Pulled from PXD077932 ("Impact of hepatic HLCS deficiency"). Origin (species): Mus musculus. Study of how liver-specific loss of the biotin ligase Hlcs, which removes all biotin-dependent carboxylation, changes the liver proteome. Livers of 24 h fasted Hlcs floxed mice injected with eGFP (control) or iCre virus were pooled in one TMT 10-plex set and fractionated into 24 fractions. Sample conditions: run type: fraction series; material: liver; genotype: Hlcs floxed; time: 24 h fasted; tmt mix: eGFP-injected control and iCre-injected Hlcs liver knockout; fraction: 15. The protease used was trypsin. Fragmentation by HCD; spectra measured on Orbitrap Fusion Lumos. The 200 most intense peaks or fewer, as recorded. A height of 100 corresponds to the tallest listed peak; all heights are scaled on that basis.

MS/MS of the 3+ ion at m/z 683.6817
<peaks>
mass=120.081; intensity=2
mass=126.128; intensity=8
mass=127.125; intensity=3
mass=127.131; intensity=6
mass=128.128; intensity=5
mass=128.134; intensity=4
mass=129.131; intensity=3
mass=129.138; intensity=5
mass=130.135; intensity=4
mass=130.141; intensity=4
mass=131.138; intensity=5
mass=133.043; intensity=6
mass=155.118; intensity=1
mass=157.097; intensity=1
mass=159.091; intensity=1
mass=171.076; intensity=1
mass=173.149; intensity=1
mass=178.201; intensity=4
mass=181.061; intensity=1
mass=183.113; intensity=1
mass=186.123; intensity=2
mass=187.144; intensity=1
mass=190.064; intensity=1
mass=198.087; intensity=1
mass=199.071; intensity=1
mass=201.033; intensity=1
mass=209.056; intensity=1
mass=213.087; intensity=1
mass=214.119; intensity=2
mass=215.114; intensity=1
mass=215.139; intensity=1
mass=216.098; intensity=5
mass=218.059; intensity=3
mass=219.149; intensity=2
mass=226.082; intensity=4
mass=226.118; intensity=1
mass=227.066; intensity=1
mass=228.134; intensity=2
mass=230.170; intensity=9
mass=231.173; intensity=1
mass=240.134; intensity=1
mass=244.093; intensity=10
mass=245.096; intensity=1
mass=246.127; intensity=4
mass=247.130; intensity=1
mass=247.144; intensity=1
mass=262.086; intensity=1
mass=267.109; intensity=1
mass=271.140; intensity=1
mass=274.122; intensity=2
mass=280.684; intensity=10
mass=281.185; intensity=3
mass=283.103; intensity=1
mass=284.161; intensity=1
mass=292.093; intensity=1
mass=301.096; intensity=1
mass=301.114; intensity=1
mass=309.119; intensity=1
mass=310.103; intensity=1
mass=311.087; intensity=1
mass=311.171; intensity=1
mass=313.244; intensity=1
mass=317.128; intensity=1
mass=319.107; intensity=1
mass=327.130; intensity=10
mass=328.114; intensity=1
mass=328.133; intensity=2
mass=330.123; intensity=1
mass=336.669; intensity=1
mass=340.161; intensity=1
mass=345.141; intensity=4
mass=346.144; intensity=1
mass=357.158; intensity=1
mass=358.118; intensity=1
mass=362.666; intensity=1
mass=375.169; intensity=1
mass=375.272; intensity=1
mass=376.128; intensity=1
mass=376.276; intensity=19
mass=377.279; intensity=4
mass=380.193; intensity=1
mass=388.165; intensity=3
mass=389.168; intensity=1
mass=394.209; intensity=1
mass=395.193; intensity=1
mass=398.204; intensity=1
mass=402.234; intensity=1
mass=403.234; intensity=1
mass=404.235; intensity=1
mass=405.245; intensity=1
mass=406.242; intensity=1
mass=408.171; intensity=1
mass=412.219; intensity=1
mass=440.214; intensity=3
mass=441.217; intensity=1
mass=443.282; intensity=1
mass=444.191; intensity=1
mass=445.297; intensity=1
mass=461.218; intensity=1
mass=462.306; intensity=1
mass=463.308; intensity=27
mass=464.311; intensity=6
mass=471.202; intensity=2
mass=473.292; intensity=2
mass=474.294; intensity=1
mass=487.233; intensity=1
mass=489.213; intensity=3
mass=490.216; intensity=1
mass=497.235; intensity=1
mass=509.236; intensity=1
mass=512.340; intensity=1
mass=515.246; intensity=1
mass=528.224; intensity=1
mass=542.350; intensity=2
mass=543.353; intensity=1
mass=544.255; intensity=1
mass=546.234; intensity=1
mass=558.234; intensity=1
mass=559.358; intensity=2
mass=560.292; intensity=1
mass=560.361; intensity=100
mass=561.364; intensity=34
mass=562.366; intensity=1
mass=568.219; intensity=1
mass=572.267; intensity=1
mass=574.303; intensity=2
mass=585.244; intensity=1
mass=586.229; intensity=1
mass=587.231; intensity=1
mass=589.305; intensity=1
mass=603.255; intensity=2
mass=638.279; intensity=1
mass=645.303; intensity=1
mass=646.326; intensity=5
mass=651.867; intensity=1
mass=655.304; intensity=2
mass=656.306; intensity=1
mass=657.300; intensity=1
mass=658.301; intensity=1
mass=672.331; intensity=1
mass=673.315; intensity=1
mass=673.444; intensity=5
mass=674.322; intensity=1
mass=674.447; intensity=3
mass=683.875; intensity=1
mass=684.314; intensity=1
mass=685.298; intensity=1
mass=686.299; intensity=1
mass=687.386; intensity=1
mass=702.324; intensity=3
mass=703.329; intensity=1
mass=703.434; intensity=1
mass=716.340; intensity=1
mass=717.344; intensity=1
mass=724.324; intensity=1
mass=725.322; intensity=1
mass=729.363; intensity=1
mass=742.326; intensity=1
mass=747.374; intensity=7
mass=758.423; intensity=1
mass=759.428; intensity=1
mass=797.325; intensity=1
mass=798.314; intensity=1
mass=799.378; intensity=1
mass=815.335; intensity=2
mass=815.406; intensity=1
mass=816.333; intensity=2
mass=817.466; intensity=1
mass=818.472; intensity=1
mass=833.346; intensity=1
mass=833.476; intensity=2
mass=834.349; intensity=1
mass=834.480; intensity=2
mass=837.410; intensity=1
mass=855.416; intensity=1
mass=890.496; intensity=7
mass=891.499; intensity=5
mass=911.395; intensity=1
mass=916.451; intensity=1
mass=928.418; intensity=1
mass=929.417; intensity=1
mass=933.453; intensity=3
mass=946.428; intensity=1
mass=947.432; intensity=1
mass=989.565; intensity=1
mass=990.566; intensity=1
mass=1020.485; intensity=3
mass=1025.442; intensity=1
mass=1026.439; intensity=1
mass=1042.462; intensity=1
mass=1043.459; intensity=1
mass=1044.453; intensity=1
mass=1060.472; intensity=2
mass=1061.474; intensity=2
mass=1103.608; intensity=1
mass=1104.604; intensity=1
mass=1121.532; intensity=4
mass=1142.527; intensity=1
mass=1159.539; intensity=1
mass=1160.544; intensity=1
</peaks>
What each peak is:
376.28  y1 +K[TMT6plex]
463.31  y2 +S
560.36  y3 +P
280.68  y3++
673.44  y4 +I
833.48  y5 +C[Carbamidomethyl]
890.50  y6 +G
989.57  y7 +V
1103.61  y8 +N
244.09  b2 +NE
345.14  b3 +T
515.25  b5 +LG
572.27  b6 +G
673.32  b7 +T
833.35  b8 +C[Carbamidomethyl]
946.43  b9 +L
1060.47  b10 +N
1159.54  b11 +V
445.30  y2-H2O
542.35  y3-H2O
226.08  b2-H2O
227.07  b2-NH3
327.13  b3-H2O
328.11  b3-NH3
440.21  b4-H2O
497.24  b5-H2O
655.30  b7-H2O
815.34  b8-H2O
928.42  b9-H2O
1042.46  b10-H2O
216.10  a2
157.10  internal VG
186.12  internal NV-CO
187.14  internal TL-CO
190.06  internal GC[Carbamidomethyl]-CO
214.12  internal NV
215.14  internal TL
218.06  internal GC[Carbamidomethyl]
228.13  internal LN
246.13  internal C[Carbamidomethyl]L-CO
262.09  internal TC[Carbamidomethyl]
271.14  internal NVG
274.12  internal C[Carbamidomethyl]L
301.10  internal GTC[Carbamidomethyl]-H2O
317.13  internal VGC[Carbamidomethyl]
319.11  internal GTC[Carbamidomethyl]
357.16  internal TC[Carbamidomethyl]L-H2O
375.17  internal TC[Carbamidomethyl]L
376.13  internal GGTC[Carbamidomethyl]
388.17  internal C[Carbamidomethyl]LN
487.23  internal C[Carbamidomethyl]LNV
489.21  internal TC[Carbamidomethyl]LN
133.04  C(cam) immonium
230.17  tag ion
126.13  reporter ion
127.13  reporter ion
127.13  reporter ion
128.13  reporter ion
128.13  reporter ion
129.13  reporter ion
129.14  reporter ion
130.14  reporter ion
130.14  reporter ion
131.14  reporter ion
231.17  tag ion M+1
245.10  b2 M+1
247.13  internal C[Carbamidomethyl]L-CO M+1
281.19  y3++ M+1
328.13  b3-H2O M+1
346.14  b3 M+1
377.28  y1 M+1
389.17  internal C[Carbamidomethyl]LN M+1
441.22  b4-H2O M+1
464.31  y2 M+1
490.22  internal TC[Carbamidomethyl]LN M+1
543.35  y3-H2O M+1
561.36  y3 M+1
562.37  y3 M+2
656.31  b7-H2O M+1
674.32  b7 M+1
674.45  y4 M+1
816.33  b8-H2O M+1
834.35  b8 M+1
834.48  y5 M+1
891.50  y6 M+1
947.43  b9 M+1
990.57  y7 M+1
1043.46  b10-H2O M+1
1061.47  b10 M+1
1104.60  y8 M+1
1160.54  b11 M+1
Proposed peptides: {"NETLGGTC[Carbamidomethyl]LNVGC[Carbamidomethyl]IPSK[TMT6plex]": "99%"}
Formula: C82[13C]4H146N23[15N]O29S2 | Mass error: -0.0 ppm | Matched intensity: 78% | Bonds covered: 14 of 16 | Protein match: Dihydrolipoyl dehydrogenase, mitochondrial (Dld, O08749) | Protein positions: 73-89 | Neutral mass: 2048.023 Da | Order not fixed by the main ion series: N1-E2, L4-G5